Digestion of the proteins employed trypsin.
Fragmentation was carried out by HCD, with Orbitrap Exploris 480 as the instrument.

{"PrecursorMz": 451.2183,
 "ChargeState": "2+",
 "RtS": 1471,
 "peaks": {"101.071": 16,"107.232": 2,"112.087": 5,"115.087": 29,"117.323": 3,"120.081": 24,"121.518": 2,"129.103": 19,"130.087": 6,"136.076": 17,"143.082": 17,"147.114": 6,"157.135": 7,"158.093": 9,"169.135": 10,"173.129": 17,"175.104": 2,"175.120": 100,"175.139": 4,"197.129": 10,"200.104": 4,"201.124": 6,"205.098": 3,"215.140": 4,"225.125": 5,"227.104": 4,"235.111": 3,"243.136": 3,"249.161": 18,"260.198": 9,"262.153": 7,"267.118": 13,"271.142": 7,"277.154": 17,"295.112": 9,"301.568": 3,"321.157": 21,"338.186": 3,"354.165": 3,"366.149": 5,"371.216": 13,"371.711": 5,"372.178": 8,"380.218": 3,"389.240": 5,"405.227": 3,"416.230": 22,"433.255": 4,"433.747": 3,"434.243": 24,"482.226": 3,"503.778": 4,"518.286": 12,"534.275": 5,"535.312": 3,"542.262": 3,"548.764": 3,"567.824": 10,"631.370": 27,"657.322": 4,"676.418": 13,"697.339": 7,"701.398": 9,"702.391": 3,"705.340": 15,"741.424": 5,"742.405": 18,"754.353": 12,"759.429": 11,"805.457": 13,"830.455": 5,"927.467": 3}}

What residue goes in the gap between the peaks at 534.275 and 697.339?
The separation is 163.064, consistent with tyrosine (Y) at residue mass 163.063.

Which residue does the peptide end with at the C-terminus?
Arginine, symbol R.

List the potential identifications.
FGYEVMR [95%]

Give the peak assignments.
ion	m/z
imm R-NH3	112.087
imm F	120.081
imm Y	136.076
y1-NH3	158.093
y1	175.120
b2	205.098
y3	405.227
y4	534.275
y5	697.339
y6	754.353

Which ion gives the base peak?
The ion at m/z 175.120 is y1, corresponding to the last residue (R), charge 1+.